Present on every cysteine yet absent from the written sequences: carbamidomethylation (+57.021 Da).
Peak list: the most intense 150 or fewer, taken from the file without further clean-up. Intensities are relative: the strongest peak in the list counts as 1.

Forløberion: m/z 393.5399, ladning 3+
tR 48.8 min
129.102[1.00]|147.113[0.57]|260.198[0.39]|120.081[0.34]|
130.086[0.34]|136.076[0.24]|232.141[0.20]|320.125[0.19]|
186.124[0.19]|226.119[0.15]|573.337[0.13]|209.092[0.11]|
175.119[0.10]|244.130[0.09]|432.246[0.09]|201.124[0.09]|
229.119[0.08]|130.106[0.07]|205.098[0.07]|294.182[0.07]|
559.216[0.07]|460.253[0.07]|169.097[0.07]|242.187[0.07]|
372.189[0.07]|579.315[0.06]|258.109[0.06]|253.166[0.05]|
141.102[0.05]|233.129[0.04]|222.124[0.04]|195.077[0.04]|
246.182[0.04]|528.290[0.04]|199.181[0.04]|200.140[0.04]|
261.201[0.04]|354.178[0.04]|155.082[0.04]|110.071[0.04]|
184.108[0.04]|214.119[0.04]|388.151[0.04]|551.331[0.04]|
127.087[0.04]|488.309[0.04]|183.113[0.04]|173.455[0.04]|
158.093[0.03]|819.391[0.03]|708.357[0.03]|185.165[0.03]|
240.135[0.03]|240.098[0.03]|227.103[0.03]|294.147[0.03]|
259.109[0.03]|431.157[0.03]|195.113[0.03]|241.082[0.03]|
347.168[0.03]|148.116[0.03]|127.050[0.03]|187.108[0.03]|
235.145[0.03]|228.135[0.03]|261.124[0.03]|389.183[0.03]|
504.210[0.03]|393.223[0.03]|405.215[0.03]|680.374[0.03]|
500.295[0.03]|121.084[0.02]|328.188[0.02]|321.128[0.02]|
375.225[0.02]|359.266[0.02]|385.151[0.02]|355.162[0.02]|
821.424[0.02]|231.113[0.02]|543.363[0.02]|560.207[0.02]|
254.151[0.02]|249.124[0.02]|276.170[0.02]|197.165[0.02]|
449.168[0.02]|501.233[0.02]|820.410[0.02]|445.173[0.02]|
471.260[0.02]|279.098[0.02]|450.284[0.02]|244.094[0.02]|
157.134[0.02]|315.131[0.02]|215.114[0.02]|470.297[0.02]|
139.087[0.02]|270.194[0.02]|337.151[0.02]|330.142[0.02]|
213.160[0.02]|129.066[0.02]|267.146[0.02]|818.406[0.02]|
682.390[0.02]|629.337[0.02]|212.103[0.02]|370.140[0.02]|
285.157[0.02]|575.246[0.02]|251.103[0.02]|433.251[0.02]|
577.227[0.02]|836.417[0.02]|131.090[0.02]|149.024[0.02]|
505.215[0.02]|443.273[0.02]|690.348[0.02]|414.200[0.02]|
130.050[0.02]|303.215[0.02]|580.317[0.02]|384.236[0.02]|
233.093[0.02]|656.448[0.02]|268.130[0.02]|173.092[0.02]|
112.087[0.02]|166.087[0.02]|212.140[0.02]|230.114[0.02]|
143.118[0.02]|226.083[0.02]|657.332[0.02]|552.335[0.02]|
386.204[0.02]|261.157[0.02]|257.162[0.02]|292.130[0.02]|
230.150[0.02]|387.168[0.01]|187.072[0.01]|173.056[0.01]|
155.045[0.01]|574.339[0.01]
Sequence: VDKQEFGDIK [confident]
Mods: none
Monoisotopic mass: 1177.5979 Da
Bond coverage: 7 of 9
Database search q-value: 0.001
Protein: Anaerobic ribonucleoside-triphosphate reductase (nrdD, D5RA83)
Organism: Fusobacterium nucleatum
Neutral mass: 1177.598 Da
Residues the ladder does not order: V1-K3
Peak identities: y1+ (147.113), y2+ (260.198), y3+ (375.225), y4+ (432.246), y5+ (579.315), y6+ (708.357), y7+ (836.417), b4+ (471.260), y1-H2O+ (129.102), y1-NH3+ (130.086), y2-H2O+ (242.187), y6-H2O+ (690.348), y7-H2O+ (818.406), y7-NH3+ (819.391), a2+ (187.108), internal FGD (320.125), internal DKQ (372.189), internal KQE (386.204), internal EFGD (449.168), internal DKQE (501.233), imm F (120.081), imm F isotope (121.084), y1-H2O+ isotope (130.106), y1-NH3+ isotope (131.090), y1+ isotope (148.116), y2+ isotope (261.201), internal FGD isotope (321.128), y4+ isotope (433.251), y5+ isotope (580.317)

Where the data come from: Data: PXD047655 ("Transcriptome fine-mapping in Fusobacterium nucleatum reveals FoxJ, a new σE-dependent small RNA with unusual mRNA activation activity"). The biological material was derived from Fusobacterium nucleatum subsp. nucleatum ATCC 23726. Experimental condition: strain: ATCC 23726; material: cells; genome: NZ_CP028109.1. Digestion: trypsin. Spectra from Orbitrap Fusion, fragmentation method HCD.